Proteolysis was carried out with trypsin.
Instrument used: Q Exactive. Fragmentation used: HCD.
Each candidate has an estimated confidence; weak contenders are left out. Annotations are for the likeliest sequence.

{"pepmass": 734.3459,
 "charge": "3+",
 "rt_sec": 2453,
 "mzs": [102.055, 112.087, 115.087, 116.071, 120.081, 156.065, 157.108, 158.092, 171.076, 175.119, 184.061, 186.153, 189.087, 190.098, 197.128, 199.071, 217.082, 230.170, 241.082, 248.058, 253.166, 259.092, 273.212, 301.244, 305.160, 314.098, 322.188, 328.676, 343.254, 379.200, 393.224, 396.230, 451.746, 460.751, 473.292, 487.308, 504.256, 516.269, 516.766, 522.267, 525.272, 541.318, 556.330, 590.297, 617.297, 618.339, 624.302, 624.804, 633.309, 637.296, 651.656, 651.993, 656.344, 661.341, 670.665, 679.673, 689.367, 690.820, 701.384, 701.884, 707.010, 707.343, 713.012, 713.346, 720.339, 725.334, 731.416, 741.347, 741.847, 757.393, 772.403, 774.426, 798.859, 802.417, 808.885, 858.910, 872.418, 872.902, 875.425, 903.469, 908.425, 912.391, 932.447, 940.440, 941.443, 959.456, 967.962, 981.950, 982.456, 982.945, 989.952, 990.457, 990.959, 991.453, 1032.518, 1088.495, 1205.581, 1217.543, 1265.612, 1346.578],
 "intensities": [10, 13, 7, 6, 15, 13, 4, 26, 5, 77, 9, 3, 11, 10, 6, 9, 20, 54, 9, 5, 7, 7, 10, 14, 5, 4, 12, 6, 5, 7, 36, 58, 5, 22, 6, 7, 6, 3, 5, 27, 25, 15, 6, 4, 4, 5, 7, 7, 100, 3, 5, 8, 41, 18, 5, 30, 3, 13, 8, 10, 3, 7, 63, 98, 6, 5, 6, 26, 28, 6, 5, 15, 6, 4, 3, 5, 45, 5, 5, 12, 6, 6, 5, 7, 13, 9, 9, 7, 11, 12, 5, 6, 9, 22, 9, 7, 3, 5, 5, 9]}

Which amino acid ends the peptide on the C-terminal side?
Arginine (R)

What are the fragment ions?
immonium E 102.06
immonium R-NH3 112.09
immonium F 120.08
y1-H2O 157.11
y1-NH3 158.09
y1 175.12
intact tag 230.17
y2-NH3 305.16
y2 322.19
y3 393.22
y6²⁺ 396.23
y7-H2O²⁺ 451.75
y7²⁺ 460.75
y4-H2O 504.26
y8-H2O²⁺ 516.27
y4 522.27
y8²⁺ 525.27
b2-CH4SO 541.32
y10-H2O²⁺ 624.30
y10-H2O²⁺ 13C 624.80
y10²⁺ 633.31
b3-CH4SO 656.34
y5-NH3 661.34
y11²⁺ 690.82
p-CH4SO³⁺ 713.01
p-CH4SO³⁺ 13C 713.35
b3 720.34
y12²⁺ 741.35
y12²⁺ 13C 741.85
b4-CH4SO 757.39
y6-NH3 774.43
y13²⁺ 798.86
b5-CH4SO 872.42
y7-NH3 903.47
b6-CH4SO 959.46
y8-NH3 1032.52
b7-CH4SO 1088.50
b8-CH4SO 1217.54
y10 1265.61
b9-CH4SO 1346.58

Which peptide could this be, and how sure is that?
[TMT6plex]-M[Oxidation]K[Succinyl]DTDSEEEIREAFR (strong)